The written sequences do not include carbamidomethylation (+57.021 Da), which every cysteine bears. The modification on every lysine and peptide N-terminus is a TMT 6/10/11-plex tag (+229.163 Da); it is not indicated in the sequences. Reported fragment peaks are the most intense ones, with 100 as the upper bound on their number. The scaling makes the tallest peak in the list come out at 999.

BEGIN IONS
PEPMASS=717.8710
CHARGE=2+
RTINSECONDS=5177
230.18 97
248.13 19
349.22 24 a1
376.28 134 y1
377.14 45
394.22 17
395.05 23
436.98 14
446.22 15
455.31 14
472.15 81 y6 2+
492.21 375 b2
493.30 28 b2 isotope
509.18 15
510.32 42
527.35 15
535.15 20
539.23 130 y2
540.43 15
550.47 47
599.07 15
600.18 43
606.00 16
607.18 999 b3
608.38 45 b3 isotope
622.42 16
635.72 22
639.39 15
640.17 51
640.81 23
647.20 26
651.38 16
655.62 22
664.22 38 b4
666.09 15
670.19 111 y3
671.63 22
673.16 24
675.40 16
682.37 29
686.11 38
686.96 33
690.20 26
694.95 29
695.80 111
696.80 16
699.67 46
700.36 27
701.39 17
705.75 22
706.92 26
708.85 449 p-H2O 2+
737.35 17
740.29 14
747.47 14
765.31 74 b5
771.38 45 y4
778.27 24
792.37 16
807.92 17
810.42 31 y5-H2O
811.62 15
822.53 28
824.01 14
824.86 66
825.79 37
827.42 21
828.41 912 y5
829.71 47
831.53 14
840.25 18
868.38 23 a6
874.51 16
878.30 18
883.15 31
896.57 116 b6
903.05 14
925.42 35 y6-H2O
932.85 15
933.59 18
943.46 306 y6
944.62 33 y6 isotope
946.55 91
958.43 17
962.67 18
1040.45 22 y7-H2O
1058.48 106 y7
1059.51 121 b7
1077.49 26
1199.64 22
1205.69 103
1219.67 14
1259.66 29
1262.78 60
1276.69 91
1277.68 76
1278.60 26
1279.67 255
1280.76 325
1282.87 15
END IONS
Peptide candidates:
1. FDDGTMYK	0.99
PTMs: only the fixed ones; Protein match: RNA ligase (PAPYR_6741, A0ABQ8UEM1); Organism: Paratrimastix pyriformis

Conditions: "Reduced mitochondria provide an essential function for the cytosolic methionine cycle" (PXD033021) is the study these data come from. Sample species: Paratrimastix pyriformis. Sample conditions: material: cells; tmt channels: differential centrifugation subcellular fractions (LOPIT). Protease used: trypsin. Instrument: Orbitrap Fusion (fragmentation by CID). Expect fragment mass errors of up to 0.5 m/z.